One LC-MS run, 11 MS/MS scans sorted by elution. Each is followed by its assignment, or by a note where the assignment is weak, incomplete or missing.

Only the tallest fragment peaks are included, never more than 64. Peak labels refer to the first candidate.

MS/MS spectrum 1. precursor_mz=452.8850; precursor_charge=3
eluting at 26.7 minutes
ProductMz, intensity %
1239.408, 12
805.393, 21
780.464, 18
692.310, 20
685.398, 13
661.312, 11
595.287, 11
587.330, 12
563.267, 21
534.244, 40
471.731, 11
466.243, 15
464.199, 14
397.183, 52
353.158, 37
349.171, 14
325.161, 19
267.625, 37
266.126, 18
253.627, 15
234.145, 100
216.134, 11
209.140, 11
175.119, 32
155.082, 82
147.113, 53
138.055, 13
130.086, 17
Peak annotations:
y1-17	130.086
y1	147.113
y2-18	216.134
y2	234.145
int. GAH	266.126
b6-18^2+	267.625
y3	349.171
int. SGAH	353.158
b5-18	397.183
y4	464.199
y8^2+	471.731
b6-18	534.244
y5	563.267
y6	692.310
y7	805.393
Best hit: QASGAHIEVDDSK
Assignment confidence: high, 99%
Competing matches: none in contention
Elemental formula: C55H89N17O23 | Error: +1.1 ppm | Intensity explained: 64%

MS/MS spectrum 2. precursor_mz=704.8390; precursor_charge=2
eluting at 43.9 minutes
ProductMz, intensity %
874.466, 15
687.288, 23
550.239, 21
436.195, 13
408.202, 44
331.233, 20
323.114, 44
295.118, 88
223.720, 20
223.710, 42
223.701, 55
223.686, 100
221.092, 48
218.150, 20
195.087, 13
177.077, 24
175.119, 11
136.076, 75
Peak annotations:
immonium Y	136.076
y2	218.150
b2	221.092
y3	331.233
y8	874.466
Best hit: YGAENNSDNILAK
Assignment confidence: fairly high, 90%
Competing matches: none in contention
Elemental formula: C59H93N17O23 | Error: +0.3 ppm | Intensity explained: 26%

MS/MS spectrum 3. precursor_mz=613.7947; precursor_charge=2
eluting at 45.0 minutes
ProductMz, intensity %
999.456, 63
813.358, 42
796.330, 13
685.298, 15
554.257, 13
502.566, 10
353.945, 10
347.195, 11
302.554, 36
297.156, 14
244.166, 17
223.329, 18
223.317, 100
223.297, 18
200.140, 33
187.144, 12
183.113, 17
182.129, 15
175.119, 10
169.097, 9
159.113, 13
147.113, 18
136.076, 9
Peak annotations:
immonium Y	136.076
y1	175.119
a2	200.140
b3-18	297.156
y4	554.257
y5	685.298
y6-17	796.330
y6	813.358
y8	999.456
Best hit: QVSVQMEYSR
Assignment confidence: high, 98%
Competing matches: none in contention
Elemental formula: C51H83N15O18S | Error: -1.0 ppm | Intensity explained: 41%

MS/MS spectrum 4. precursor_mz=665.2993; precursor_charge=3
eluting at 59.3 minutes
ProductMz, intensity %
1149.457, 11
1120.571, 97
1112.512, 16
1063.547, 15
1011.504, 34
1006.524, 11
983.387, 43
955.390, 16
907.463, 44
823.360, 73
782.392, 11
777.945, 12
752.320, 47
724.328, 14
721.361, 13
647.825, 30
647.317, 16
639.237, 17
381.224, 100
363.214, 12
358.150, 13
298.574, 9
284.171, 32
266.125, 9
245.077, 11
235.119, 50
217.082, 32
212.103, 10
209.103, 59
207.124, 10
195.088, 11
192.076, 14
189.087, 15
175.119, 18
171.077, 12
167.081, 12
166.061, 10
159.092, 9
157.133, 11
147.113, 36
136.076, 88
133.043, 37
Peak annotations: no ion series assigned
Best hit: no reliable match

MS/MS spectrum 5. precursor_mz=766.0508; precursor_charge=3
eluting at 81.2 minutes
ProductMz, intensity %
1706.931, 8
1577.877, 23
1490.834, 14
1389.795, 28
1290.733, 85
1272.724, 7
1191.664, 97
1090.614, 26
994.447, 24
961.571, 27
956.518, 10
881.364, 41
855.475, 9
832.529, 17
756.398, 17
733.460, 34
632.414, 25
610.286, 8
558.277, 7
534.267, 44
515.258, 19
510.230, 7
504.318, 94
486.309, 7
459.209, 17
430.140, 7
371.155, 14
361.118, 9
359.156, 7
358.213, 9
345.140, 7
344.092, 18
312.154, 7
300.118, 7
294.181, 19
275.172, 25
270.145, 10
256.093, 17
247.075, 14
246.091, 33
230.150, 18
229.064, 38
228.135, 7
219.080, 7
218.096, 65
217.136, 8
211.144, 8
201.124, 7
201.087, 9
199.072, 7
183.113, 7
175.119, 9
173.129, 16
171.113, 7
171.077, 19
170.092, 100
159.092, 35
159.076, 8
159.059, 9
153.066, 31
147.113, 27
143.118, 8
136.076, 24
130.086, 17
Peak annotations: no ion series assigned
Best hit: unassigned

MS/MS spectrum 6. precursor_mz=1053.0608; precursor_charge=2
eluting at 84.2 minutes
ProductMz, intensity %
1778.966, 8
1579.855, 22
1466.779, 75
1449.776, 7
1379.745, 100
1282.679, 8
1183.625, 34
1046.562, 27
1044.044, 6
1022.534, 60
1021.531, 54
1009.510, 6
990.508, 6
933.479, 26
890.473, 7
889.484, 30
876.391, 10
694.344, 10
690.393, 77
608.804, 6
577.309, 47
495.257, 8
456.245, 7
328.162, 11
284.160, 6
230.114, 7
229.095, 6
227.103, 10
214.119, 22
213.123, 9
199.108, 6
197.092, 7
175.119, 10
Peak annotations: no ion series assigned
Best hit: not identified

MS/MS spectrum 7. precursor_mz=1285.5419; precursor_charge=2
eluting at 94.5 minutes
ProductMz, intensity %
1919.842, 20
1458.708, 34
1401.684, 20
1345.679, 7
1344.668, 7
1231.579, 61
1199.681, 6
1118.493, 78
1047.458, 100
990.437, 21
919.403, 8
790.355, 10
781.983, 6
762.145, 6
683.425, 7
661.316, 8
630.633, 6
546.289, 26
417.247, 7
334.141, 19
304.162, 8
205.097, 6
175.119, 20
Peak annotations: no ion series assigned
Best hit: unassigned

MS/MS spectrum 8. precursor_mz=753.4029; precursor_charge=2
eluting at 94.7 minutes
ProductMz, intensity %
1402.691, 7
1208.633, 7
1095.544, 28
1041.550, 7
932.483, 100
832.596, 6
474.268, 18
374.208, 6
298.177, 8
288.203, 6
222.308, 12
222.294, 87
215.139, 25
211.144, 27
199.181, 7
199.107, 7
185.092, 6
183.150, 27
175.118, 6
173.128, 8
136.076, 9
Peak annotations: no ion series assigned
Best hit: no confident match

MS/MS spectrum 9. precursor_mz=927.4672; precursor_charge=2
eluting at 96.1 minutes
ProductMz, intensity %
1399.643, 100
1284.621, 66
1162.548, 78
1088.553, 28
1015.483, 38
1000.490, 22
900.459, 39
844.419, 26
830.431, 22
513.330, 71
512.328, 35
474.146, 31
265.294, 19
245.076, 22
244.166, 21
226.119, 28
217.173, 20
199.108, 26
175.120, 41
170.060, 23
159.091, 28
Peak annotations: no ion series assigned
Best hit: unknown

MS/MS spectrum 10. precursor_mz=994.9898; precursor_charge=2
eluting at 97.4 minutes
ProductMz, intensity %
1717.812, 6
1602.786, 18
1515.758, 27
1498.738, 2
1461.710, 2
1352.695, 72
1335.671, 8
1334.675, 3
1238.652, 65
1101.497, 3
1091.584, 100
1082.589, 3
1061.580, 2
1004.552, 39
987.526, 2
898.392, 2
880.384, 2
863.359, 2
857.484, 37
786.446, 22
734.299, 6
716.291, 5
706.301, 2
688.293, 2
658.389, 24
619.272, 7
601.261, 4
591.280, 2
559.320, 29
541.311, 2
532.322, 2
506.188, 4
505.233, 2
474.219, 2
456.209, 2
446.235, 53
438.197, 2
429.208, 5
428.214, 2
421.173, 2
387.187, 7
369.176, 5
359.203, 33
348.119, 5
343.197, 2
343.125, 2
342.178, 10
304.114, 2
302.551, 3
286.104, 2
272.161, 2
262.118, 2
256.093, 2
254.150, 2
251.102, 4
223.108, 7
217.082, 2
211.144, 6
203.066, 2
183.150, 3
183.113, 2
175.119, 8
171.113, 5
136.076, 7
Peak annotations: no ion series assigned
Best hit: unidentified

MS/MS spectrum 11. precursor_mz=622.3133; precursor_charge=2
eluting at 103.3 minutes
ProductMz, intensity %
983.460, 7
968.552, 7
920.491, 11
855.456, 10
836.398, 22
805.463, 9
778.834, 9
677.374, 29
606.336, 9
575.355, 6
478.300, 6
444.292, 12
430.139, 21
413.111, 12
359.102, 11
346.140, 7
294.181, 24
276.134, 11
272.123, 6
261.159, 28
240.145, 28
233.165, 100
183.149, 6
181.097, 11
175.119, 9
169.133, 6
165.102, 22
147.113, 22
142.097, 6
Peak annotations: no ion series assigned
Best hit: none found

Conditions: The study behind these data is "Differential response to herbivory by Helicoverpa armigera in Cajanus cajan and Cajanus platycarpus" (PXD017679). This sample is of Cajanus cajan origin. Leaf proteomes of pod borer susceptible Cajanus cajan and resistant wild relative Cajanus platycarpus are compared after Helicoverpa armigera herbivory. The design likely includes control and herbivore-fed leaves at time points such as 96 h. Leaf protein extraction, FASP digestion with trypsin, C18 stage-tip cleanup, LC-MS/MS on Q Exactive HF. Conditions of this sample: material: leaf. Proteolysis: trypsin. MS/MS acquired on Q Exactive HF.